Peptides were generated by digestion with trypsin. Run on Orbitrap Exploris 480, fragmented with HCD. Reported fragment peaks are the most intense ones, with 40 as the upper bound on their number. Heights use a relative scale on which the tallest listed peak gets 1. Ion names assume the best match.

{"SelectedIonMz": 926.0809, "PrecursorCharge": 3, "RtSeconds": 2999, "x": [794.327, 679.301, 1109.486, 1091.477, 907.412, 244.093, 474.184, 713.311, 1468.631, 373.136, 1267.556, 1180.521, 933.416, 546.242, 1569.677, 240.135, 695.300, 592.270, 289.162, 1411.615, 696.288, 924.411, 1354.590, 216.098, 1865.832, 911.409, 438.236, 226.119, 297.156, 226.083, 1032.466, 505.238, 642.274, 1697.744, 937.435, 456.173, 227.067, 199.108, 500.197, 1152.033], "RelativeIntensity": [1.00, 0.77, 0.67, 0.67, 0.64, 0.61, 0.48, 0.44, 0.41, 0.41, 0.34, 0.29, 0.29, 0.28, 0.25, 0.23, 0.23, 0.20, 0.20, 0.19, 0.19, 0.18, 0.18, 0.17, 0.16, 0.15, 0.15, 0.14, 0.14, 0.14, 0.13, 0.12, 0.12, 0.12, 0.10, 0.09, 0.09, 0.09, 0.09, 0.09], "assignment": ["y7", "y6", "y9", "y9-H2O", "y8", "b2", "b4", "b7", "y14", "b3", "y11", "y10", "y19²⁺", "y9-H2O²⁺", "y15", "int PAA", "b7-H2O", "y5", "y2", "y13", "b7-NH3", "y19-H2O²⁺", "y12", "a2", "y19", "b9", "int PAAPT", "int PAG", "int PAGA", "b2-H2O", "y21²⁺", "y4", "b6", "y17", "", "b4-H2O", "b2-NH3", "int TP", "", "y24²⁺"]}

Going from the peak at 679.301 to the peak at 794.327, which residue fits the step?
The observed gap, 115.026, agrees with the residue mass of aspartate (D), 115.027.

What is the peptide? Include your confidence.
NEETPAAPTPAGATGGSSAW[Oxidation]LDSSSENR, probable, 90%

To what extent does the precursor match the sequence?
Since the calculated m/z is 926.0813, the error works out to -0.4 ppm.

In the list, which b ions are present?
b2, b3, b4, b6, b7 and b9.

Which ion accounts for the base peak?
m/z 794.327 represents y7, namely the last 7 residues (DSSSENR), charge 1+.